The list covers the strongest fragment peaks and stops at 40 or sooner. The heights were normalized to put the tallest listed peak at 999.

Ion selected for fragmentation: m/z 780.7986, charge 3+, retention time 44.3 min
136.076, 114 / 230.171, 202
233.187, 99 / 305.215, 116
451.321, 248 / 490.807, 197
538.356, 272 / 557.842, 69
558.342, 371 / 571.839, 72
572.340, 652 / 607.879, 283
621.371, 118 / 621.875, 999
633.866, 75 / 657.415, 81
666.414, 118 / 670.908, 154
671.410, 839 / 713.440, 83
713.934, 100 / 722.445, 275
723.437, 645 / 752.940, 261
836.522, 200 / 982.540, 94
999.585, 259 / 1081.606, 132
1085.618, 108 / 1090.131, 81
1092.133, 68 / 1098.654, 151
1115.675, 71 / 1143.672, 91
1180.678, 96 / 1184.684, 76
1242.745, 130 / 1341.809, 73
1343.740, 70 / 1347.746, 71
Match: [+304.2071]-K[+304.2071]ENYVVYLGQSK[+304.2071]
Confidence in the match: 99%
Lower-ranked matches: none in contention
Elemental formula: C89[13C]21H177N19[15N]6O29 | Monoisotopic mass: 2339.3671 Da | Error: +2.9 ppm | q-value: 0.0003 | Protein: Urokinase-type plasminogen activator (Plau, P06869) | Residues: 234-245 | Organism: Mus musculus
Peak identities: 136.08 immonium Y; 305.22 tag ion; 451.32 y1; 490.81 b3++; 538.36 y2; 572.34 b4++; 621.88 b5++; 666.41 y3; 671.41 b6++; 723.44 y4; 752.94 b7++; 836.52 y5; 999.59 y6; 1098.65 y7; 1115.68 a4; 1143.67 b4; 1242.75 b5; 1341.81 b6

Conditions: The origin of the sample is Mus musculus. Conditions of this sample: run type: fraction series; material: white adipose tissue; fraction: basic pH reverse phase fraction 40. The digest was prepared with trypsin. Instrument: Q Exactive HF, HCD.